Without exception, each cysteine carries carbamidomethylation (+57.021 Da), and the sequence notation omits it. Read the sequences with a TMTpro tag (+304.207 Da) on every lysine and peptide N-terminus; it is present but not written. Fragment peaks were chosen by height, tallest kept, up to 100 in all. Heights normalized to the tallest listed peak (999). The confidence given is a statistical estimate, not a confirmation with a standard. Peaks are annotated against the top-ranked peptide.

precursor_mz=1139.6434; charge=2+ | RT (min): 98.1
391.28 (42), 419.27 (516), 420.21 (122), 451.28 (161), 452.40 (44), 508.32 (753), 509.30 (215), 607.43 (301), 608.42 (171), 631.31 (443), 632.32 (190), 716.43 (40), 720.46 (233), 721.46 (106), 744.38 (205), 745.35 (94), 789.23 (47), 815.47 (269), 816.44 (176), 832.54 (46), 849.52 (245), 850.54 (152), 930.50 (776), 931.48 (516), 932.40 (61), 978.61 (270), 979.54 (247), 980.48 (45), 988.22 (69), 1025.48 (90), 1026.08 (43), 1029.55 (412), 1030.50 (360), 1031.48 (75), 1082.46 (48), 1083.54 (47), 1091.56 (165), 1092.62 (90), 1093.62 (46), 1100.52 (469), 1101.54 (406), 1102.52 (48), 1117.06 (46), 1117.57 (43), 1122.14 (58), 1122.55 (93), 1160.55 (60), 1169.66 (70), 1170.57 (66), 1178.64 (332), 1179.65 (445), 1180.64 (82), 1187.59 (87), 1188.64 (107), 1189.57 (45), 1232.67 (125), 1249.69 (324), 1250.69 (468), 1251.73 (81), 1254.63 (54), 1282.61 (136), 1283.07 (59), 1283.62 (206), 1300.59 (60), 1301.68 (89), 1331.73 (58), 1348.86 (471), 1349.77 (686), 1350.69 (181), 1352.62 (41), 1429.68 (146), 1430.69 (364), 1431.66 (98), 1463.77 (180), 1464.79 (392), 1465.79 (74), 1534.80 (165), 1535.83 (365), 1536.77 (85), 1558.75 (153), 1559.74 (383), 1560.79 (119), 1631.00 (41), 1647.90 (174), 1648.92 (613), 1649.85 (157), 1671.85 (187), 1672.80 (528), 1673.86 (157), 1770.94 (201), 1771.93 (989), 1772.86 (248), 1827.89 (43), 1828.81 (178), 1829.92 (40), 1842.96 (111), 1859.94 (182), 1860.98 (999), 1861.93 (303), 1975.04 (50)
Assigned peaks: 451.28 = y(1) +K | 508.32 = y(2) +G | 607.43 = y(3) +V | 720.46 = y(4) +L | 849.52 = y(5) +E | 978.61 = y(6) +E | 1091.56 = y(7) +L | 1178.64 = y(8) +S | 1249.69 = y(9) +A | 1348.86 = y(10) +V | 1463.77 = y(11) +D | 1534.80 = y(12) +A | 1647.90 = y(13) +L | 1859.94 = y(15) +PD | 419.27 = b(1) +N | 631.31 = b(3) +PD | 744.38 = b(4) +L | 815.47 = b(5) +A | 930.50 = b(6) +D | 1029.55 = b(7) +V | 1100.52 = b(8) +A | 1187.59 = b(9) +S | 1300.59 = b(10) +L | 1429.68 = b(11) +E | 1558.75 = b(12) +E | 1671.85 = b(13) +L | 1770.94 = b(14) +V | 1827.89 = b(15) +G | 832.54 = y(5)-NH3 | 1160.55 = y(8)-H2O | 1232.67 = y(9)-NH3 | 1331.73 = y(10)-NH3 | 1631.00 = y(13)-NH3 | 1842.96 = y(15)-NH3 | 1082.46 = b(8)-H2O | 1169.66 = b(9)-H2O | 1282.61 = b(10)-H2O | 1283.62 = b(10)-NH3 | 391.28 = a(1) | 716.43 = a(4) | 420.21 = b(1) isotope | 452.40 = y(1) isotope | 509.30 = y(2) isotope | 632.32 = b(3) isotope | 721.46 = y(4) isotope | 745.35 = b(4) isotope | 816.44 = b(5) isotope | 850.54 = y(5) isotope | 931.48 = b(6) isotope | 1092.62 = y(7) isotope | 1101.54 = b(8) isotope
ID: NPDLADVASLEELVGK
Certainty: very strong
Mods: only the fixed ones
Formula: C88[13C]14H170N20[15N]4O33
Calculated mass: 2277.2713 Da
Matched intensity: 52%
Bonds covered: 14 of 15
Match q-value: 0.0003
Taxon: Streptomyces formicae
Order taken from the database: P2-D3

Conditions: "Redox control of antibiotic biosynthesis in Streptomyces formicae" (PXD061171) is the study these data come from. Origin (species): Streptomyces formicae. Recorded for this sample: material: whole-cell biomass; medium: SFM agar; time: 5 days growth. Digestion protease: trypsin. Fragmentation: CID; instrument: Orbitrap Eclipse. The fragment scans are low resolution (about ±0.5 m/z).